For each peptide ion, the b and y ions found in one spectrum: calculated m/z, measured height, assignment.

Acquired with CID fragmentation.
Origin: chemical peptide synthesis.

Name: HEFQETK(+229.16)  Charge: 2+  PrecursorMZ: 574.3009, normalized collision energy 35
{267.109, 330} b_2
{271.622, 20} b_4++
{376.276, 140} y_1
{414.177, 70} b_3
{477.323, 270} y_2
{505.771, 20} y_6++
{542.236, 340} b_4
{606.366, 230} y_3
{671.278, 140} b_5
{734.425, 320} y_4
{772.326, 40} b_6
{881.493, 1000} y_5
{1010.536, 160} y_6

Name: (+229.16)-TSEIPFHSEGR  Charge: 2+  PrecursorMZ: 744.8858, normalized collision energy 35
{232.140, 120} y_2
{331.218, 120} b_1
{361.183, 40} y_3
{415.201, 10} y_7++
{418.250, 70} b_2
{448.215, 60} y_4
{471.743, 20} y_8++
{521.282, 140} b_7++
{536.265, 10} y_9++
{547.292, 920} b_3
{564.798, 110} b_8++
{579.781, 30} y_10++
{585.274, 130} y_5
{629.319, 50} b_9++
{657.830, 120} b_10++
{660.377, 780} b_4
{732.342, 40} y_6
{757.429, 20} b_5
{829.395, 1000} y_7
{904.498, 250} b_6
{942.479, 460} y_8
{1041.557, 160} b_7
{1071.522, 80} y_9
{1128.589, 60} b_8
{1158.554, 260} y_10
{1257.631, 120} b_9
{1314.653, 110} b_10

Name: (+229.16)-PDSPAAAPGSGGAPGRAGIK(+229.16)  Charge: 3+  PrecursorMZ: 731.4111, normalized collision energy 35
{327.223, 13} b_1
{376.276, 93} y_1
{442.250, 854} b_2
{464.301, 93} y_7++
{489.360, 13} y_2
{499.819, 13} y_8++
{528.330, 27} y_9++
{529.282, 200} b_3
{546.381, 80} y_3
{556.841, 13} y_10++
{600.357, 40} y_11++
{617.418, 120} y_4
{628.867, 13} y_12++
{677.394, 440} y_13++
{697.372, 107} b_5
{712.912, 80} y_14++
{748.431, 133} y_15++
{768.409, 227} b_6
{783.949, 53} y_16++
{788.407, 107} b_16++
{823.926, 40} b_17++
{832.476, 373} y_17++
{839.446, 427} b_7
{852.437, 27} b_18++
{875.992, 1000} y_18++
{908.979, 53} b_19++
{927.594, 133} y_7
{933.505, 53} y_19++
{993.520, 13} b_9
{998.631, 13} y_8
{1055.652, 27} y_9
{1112.674, 53} y_10
{1194.595, 13} b_12
{1199.706, 40} y_11
{1256.727, 27} y_12
{1265.632, 67} b_13
{1353.780, 307} y_13
{1424.817, 40} y_14
{1495.854, 13} y_15